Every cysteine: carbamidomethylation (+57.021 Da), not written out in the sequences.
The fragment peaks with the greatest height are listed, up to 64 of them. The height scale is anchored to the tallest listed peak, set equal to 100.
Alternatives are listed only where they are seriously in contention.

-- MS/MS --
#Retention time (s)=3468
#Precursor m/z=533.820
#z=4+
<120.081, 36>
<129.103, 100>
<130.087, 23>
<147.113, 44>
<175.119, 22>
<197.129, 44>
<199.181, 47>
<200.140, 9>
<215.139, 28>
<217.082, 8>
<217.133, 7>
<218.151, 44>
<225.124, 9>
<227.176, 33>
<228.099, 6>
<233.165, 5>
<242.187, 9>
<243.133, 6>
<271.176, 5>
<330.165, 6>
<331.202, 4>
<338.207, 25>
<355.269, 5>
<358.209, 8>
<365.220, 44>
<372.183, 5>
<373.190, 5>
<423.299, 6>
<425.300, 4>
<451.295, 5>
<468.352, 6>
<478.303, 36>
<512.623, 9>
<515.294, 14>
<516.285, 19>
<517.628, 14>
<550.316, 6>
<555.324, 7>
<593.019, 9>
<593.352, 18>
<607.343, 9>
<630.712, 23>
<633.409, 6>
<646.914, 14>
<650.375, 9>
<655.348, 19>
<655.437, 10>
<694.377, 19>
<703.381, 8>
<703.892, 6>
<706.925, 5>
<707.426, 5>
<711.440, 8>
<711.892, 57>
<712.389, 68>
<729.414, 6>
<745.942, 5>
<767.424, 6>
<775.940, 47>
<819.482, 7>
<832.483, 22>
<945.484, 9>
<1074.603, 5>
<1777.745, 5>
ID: (+42.01)-KVAIKKLSRPFQSEIFAK (confident, 98%)
PTMs: acetylation on the N-terminus
Protein match: Mitogen-activated protein kinase 13 (MAPK13, O15264)
Position in protein: 50-67
Observed mass: 2131.251 Da
Interpreted peaks: {"120.081": "imm(F)", "129.103": "y1-H2O", "130.087": "y1-NH3", "147.113": "y1", "200.140": "y2-H2O", "218.151": "y2", "242.187": "a2", "330.165": "internal-SEI", "365.220": "y3", "373.190": "internal-PFQ", "478.303": "y4", "517.628": "y13+++", "607.343": "y5", "646.914": "b11-H2O++", "655.348": "y11++", "694.377": "y6", "703.381": "y12-NH3++", "711.440": "b12-NH3++", "711.892": "y12++", "712.389": "y12++ iso1", "767.424": "y13-NH3++", "775.940": "y13++"}

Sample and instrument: The specimen is from Homo sapiens. The experiment used HCD for fragmentation.